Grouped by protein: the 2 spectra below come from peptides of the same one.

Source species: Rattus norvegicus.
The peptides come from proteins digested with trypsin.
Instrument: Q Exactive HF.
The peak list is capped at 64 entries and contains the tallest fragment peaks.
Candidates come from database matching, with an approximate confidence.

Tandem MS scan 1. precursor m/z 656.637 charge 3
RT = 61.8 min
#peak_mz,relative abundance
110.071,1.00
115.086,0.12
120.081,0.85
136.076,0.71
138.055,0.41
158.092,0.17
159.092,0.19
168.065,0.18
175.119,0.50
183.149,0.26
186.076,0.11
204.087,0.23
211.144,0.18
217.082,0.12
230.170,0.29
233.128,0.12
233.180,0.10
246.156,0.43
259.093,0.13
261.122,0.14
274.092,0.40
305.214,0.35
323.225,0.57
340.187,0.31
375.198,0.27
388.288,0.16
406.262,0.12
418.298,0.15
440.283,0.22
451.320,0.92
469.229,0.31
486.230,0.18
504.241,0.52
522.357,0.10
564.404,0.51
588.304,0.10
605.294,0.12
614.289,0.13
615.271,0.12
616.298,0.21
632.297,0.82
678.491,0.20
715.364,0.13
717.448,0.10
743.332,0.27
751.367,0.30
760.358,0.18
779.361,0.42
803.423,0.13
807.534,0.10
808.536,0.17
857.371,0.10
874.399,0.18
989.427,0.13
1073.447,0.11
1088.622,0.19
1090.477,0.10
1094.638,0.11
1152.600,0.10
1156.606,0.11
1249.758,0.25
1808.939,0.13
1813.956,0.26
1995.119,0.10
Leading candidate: YPLEEFVTDNQQEEAR (very strong)
Explained peaks:
175.119 → y1 +R
246.156 → y2 +A
375.198 → y3 +E
504.241 → y4 +E
760.358 → y6 +QQ
874.399 → y7 +N
989.427 → y8 +D
1090.477 → y9 +T
261.122 → b2 +YP
632.297 → b5 +LEE
779.361 → b6 +F
158.092 → y1-NH3
486.230 → y4-H2O
615.271 → y5-NH3
743.332 → y6-NH3
857.371 → y7-NH3
1073.447 → y9-NH3
233.128 → a2
751.367 → a6
340.187 → PLE internal
469.229 → PLEE internal
616.298 → PLEEF internal
715.364 → PLEEFV internal
120.081 → Imm-F
136.076 → Imm-Y

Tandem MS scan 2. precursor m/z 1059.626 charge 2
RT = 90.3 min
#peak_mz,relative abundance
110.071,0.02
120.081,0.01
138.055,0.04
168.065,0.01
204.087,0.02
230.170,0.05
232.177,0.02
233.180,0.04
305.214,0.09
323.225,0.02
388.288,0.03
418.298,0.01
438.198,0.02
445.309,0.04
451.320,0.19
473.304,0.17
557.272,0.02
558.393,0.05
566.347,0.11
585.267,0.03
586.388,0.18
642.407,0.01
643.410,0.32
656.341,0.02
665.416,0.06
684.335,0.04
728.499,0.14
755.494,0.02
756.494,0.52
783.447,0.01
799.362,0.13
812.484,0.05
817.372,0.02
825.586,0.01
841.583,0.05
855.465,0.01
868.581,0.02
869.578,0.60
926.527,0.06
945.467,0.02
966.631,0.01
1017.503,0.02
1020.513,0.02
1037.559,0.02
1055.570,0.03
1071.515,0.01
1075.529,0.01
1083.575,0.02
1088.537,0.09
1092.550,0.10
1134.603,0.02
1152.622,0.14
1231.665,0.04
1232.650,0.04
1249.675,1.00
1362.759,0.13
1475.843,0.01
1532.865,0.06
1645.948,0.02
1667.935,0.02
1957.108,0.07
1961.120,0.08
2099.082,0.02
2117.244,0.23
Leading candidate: (+304.21)-PALGILPPENFVDK(+304.21) (very strong)
Explained peaks:
451.320 → y1 +K(+304.21)
566.347 → y2 +D
665.416 → y3 +V
812.484 → y4 +F
926.527 → y5 +N
1055.570 → y6 +E
1152.622 → y7 +P
1249.675 → y8 +P
1362.759 → y9 +L
1475.843 → y10 +I
1532.865 → y11 +G
1645.948 → y12 +L
473.304 → b2 +(+304.21)-PA
586.388 → b3 +L
643.410 → b4 +G
756.494 → b5 +I
869.578 → b6 +L
966.631 → b7 +P
1667.935 → b13
1037.559 → y6-H2O
1134.603 → y7-H2O
1231.665 → y8-H2O
1232.650 → y8-NH3
445.309 → a2
558.393 → a3
728.499 → a5
841.583 → a6
438.198 → PPEN internal
585.267 → PPENF internal
684.335 → PPENFV internal
120.081 → Imm-F
305.214 → cleaved tag

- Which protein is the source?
  4-aminobutyrate aminotransferase, mitochondrial (Abat, P50554).

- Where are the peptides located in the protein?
  PALGILPPENFVDK (129-142), YPLEEFVTDNQQEEAR (253-268).

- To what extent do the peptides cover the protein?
  The covered part amounts to 30 of 500 residues (6%).